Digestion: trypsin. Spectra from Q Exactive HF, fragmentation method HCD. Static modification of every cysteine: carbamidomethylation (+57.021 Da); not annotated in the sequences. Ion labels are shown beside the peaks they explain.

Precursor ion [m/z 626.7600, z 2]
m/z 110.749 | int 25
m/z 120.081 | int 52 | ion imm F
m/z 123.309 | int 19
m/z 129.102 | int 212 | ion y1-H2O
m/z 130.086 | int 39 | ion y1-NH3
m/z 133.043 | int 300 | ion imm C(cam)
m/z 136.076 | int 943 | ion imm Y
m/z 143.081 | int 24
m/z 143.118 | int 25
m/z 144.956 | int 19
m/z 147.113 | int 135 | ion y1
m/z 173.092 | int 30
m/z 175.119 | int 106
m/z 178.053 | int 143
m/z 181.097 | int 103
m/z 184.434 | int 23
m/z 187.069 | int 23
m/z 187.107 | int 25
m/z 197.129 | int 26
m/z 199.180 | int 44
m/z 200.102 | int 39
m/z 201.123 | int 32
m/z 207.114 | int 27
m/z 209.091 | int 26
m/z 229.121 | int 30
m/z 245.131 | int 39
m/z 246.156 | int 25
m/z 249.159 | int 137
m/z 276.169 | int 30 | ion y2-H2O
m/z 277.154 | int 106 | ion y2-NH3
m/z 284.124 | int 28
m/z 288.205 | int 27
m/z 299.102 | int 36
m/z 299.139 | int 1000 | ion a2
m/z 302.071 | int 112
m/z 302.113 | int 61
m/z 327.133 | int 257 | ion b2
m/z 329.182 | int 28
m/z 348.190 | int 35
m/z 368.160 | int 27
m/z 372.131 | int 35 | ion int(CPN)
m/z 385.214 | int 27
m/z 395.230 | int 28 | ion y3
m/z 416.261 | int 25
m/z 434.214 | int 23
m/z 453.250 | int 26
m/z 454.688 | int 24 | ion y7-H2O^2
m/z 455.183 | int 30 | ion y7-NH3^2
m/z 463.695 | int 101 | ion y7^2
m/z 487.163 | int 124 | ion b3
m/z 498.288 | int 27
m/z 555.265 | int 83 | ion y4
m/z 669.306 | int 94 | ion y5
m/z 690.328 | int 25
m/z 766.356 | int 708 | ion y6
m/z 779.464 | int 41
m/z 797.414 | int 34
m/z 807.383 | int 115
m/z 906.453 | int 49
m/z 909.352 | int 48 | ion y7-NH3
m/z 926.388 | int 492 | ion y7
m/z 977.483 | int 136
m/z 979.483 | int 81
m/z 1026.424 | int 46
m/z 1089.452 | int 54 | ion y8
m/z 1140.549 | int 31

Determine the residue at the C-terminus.
It is lysine (K).

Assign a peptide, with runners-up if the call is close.
YYCPNCTFK
Match probability: 0.99
Likely co-fragmented peptide: IYAVDSTETVR, charge 2, m/z 627.32; its peaks: y1 175.119, b3 348.190, y7 807.383, y8 906.453, y10 1140.549